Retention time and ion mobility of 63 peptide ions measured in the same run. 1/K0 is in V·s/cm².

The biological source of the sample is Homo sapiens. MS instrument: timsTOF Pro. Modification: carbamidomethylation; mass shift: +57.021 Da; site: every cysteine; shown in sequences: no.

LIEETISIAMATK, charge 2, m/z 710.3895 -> 1/K0 0.987, RT 69.1 min
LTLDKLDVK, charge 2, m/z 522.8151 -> 1/K0 0.887, RT 43.1 min
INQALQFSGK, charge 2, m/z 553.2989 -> 1/K0 0.860, RT 36.2 min
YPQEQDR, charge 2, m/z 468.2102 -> 1/K0 0.791, RT 10.3 min
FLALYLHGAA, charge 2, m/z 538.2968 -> 1/K0 0.870, RT 65.2 min
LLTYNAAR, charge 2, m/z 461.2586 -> 1/K0 0.842, RT 31.2 min
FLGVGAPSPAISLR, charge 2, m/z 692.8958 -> 1/K0 0.989, RT 71.4 min
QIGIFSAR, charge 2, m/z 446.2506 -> 1/K0 0.820, RT 45.9 min
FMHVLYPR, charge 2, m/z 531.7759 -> 1/K0 0.881, RT 41.9 min
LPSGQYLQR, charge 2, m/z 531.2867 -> 1/K0 0.862, RT 34.5 min
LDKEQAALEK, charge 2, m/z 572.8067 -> 1/K0 0.915, RT 19.1 min
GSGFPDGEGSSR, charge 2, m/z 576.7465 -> 1/K0 0.860, RT 23.6 min
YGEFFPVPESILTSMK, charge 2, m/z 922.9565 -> 1/K0 1.119, RT 98.9 min
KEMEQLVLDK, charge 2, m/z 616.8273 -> 1/K0 0.905, RT 36.4 min
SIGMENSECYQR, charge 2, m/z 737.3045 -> 1/K0 0.979, RT 31.9 min
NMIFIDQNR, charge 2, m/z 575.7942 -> 1/K0 0.891, RT 50.1 min
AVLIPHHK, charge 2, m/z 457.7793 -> 1/K0 0.815, RT 11.8 min
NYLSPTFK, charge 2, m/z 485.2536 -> 1/K0 0.825, RT 42.9 min
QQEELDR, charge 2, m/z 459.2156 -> 1/K0 0.797, RT 10.5 min
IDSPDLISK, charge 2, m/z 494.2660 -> 1/K0 0.837, RT 41.1 min
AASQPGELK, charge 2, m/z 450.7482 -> 1/K0 0.785, RT 14.3 min
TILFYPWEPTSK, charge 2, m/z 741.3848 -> 1/K0 1.010, RT 79.9 min
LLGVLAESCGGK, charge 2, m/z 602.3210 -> 1/K0 0.915, RT 49.1 min
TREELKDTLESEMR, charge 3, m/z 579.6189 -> 1/K0 0.871, RT 40.0 min
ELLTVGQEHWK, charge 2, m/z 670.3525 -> 1/K0 1.015, RT 45.5 min
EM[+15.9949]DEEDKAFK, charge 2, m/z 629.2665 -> 1/K0 0.931, RT 17.8 min
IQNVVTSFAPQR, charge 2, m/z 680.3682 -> 1/K0 0.980, RT 50.6 min
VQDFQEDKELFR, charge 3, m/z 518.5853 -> 1/K0 0.802, RT 46.1 min
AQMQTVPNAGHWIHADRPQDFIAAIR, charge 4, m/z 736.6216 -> 1/K0 0.995, RT 69.5 min
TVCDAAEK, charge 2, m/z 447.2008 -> 1/K0 0.775, RT 3.1 min
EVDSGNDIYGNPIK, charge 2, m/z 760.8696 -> 1/K0 1.002, RT 44.6 min
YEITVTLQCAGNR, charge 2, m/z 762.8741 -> 1/K0 1.022, RT 53.8 min
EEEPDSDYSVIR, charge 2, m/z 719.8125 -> 1/K0 0.967, RT 41.7 min
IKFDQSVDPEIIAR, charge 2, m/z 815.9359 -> 1/K0 1.069, RT 57.9 min
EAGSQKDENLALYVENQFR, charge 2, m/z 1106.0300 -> 1/K0 1.189, RT 68.4 min
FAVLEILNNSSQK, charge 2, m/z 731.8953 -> 1/K0 1.006, RT 74.3 min
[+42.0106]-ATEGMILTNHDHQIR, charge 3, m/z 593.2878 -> 1/K0 0.875, RT 45.9 min
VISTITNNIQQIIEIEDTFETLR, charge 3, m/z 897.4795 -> 1/K0 1.087, RT 107.5 min
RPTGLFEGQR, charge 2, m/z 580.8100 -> 1/K0 0.892, RT 25.5 min
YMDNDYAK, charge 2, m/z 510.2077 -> 1/K0 0.863, RT 23.4 min
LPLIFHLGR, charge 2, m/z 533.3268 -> 1/K0 0.884, RT 66.8 min
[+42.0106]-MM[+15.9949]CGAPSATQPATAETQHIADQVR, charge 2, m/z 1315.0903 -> 1/K0 1.336, RT 57.0 min
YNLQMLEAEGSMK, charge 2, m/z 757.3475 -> 1/K0 1.018, RT 60.6 min
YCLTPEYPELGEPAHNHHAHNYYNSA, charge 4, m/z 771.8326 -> 1/K0 0.965, RT 47.6 min
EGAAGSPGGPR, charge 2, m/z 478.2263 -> 1/K0 0.797, RT 7.4 min
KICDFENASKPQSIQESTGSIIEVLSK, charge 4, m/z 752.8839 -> 1/K0 1.003, RT 73.1 min
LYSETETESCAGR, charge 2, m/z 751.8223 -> 1/K0 0.988, RT 26.6 min
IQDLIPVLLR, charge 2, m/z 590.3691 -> 1/K0 0.902, RT 84.4 min
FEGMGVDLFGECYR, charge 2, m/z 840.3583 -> 1/K0 1.054, RT 79.1 min
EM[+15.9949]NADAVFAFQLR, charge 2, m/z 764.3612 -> 1/K0 1.021, RT 71.8 min
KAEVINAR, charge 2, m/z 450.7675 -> 1/K0 0.802, RT 2.2 min
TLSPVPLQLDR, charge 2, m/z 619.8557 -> 1/K0 0.942, RT 61.5 min
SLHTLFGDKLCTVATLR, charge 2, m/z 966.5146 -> 1/K0 1.207, RT 63.5 min
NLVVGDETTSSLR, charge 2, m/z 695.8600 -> 1/K0 0.976, RT 45.2 min
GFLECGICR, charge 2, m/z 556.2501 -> 1/K0 0.875, RT 46.4 min
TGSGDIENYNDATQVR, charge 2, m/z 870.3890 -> 1/K0 1.064, RT 37.8 min
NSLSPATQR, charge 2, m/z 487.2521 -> 1/K0 0.813, RT 17.1 min
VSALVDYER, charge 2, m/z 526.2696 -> 1/K0 0.878, RT 39.3 min
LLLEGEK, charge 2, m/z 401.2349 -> 1/K0 0.770, RT 29.5 min
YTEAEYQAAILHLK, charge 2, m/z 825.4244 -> 1/K0 1.117, RT 57.7 min
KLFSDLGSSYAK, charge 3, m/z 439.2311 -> 1/K0 0.775, RT 42.8 min
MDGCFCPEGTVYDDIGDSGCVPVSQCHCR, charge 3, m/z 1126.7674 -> 1/K0 1.095, RT 64.1 min
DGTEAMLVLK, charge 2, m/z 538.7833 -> 1/K0 0.854, RT 56.8 min